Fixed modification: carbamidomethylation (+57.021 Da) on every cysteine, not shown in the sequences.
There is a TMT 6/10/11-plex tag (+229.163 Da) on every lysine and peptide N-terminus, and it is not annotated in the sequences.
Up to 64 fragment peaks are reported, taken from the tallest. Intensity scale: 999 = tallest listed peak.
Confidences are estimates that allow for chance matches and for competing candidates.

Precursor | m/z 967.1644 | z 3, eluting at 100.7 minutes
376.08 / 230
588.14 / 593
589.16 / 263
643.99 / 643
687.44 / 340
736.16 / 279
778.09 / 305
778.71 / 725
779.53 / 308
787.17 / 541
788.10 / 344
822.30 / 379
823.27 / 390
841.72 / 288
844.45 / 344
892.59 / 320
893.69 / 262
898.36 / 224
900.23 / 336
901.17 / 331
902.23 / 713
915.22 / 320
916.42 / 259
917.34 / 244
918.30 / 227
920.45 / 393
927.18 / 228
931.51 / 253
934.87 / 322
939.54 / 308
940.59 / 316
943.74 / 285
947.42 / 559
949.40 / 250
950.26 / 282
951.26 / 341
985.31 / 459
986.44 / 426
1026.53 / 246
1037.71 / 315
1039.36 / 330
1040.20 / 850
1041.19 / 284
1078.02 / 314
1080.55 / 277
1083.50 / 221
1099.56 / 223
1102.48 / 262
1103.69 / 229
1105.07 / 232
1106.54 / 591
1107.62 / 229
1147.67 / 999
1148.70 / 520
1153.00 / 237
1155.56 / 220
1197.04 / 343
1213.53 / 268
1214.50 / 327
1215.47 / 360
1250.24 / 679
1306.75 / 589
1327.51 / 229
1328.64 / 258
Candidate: ATGVTQQDANASSLLDIYSFWLNR
Match confidence: 90%
Mass error: -0.0 ppm
Share of listed intensity explained: 24%
Bond coverage: 7 of 23
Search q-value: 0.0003
Fragment assignments:
588.14: y4
589.16: y4+i
687.44: b12²⁺
787.17: b14²⁺ or b6
822.30: y6
844.45: b15²⁺
898.36: b7-NH3
900.23: y15²⁺
985.31: y7
1039.36: b18²⁺
1083.50: b9-H2O or b19²⁺
1147.67: b20-H2O²⁺
1213.53: y9
1215.47: b10

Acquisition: Sample species: Sus scrofa domesticus. Recorded for this sample: material: lung tissue; tmt mix: control and hydrogen sulfide inhalation lung samples; fraction: fraction 4. Digestion: trypsin. Setup: Orbitrap Fusion Lumos, CID. Expect fragment mass errors of up to 0.5 m/z.